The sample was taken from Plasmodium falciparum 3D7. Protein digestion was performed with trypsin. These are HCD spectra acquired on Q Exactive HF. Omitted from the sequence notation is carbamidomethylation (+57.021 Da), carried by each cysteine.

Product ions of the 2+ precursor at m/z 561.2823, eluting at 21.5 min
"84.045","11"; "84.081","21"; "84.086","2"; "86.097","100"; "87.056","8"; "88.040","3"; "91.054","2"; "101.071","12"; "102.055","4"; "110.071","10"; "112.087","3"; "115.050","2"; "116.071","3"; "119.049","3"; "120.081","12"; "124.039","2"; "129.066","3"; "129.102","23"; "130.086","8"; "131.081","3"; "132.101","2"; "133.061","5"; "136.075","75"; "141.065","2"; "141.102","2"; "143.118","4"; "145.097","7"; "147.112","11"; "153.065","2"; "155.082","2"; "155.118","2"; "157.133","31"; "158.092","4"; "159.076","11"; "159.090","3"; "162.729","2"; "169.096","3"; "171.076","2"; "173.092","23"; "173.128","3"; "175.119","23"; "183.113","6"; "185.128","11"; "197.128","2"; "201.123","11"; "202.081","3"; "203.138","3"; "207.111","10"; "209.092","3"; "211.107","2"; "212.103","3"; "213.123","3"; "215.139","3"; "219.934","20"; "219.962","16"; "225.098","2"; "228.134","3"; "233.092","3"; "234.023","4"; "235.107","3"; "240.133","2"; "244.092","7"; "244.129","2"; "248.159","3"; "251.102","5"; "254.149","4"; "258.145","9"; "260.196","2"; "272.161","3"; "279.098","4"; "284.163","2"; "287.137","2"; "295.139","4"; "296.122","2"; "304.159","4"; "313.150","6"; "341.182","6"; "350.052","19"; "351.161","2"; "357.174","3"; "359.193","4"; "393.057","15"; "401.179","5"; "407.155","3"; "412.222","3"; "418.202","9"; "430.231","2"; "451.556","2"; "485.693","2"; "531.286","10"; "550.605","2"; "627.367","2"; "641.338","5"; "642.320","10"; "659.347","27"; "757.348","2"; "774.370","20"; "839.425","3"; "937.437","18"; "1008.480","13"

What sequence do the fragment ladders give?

Precursor at m/z 561.2823 and 2+, hence neutral mass 1120.550 Da.

The y ions, taken from the C-terminus, build up from water plus a proton (19.018):
y1 175.119: +156.101 = R
y2 304.159: +129.040 = E
y3 418.202: +114.043 = N
y4 531.286: +113.084 = L/I
y5 659.347: +128.061 = Q
y6 774.370: +115.023 = D
y7 937.437: +163.067 = Y
y8 1008.480: +71.043 = A
Last y ion to whole peptide (MH+): 113.08 = L/I

Matched to LAYDQLNER, 1120.551 Da calc. Telling L from I takes more than these masses.

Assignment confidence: high
Matched peaks: imm. E-18 (84.05), imm. L/I (86.10), imm. N (87.06), imm. D (88.04), imm. Q (101.07), imm. E (102.06), imm. R-17 (112.09), imm. Y (136.08), a2 (157.13), y1-17 (158.09), y1 (175.12), b2 (185.13), int. AY-28 (207.11), int. LN (228.13), int. AY (235.11), int. DQ (244.09), int. YD-28 (251.10), int. YD (279.10), y2-17 (287.14), y2 (304.16), int. DQL (357.17), y3-17 (401.18), int. YDQ (407.16), y3 (418.20), y4 (531.29), y5-18 (641.34), y5-17 (642.32), y5 (659.35), y6-17 (757.35), y6 (774.37), y7 (937.44), y8 (1008.48)